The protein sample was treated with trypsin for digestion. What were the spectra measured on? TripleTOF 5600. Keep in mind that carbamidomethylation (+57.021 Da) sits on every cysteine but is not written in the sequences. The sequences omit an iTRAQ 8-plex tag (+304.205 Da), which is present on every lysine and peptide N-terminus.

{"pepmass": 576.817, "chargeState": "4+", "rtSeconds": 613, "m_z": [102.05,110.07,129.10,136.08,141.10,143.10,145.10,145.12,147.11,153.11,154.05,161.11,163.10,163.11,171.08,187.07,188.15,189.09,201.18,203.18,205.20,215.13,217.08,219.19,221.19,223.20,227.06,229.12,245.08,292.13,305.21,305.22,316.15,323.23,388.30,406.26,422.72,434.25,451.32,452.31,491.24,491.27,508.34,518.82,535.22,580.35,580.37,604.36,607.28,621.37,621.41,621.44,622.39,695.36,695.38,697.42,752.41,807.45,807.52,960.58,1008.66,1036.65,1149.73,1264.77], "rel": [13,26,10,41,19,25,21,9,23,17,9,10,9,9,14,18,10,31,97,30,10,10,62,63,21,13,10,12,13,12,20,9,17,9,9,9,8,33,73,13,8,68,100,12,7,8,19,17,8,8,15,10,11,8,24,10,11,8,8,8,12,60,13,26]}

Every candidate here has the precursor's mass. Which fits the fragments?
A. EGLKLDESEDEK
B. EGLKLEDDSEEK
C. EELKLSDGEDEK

Answer A: EGLKLDESEDEK. How many b and y ions match? 10 for A, 8 for B and 4 for C.

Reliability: 99%
Peak labels: 102.05 -> immonium E, 406.26 -> a1, 434.25 -> b1, 451.32 -> y1, 491.27 -> b2, 580.35 -> y2, 604.36 -> b3, 695.38 -> y3, 697.42 -> b7(2+), 1008.66 -> a4, 1036.65 -> b4, 1149.73 -> b5, 1264.77 -> b6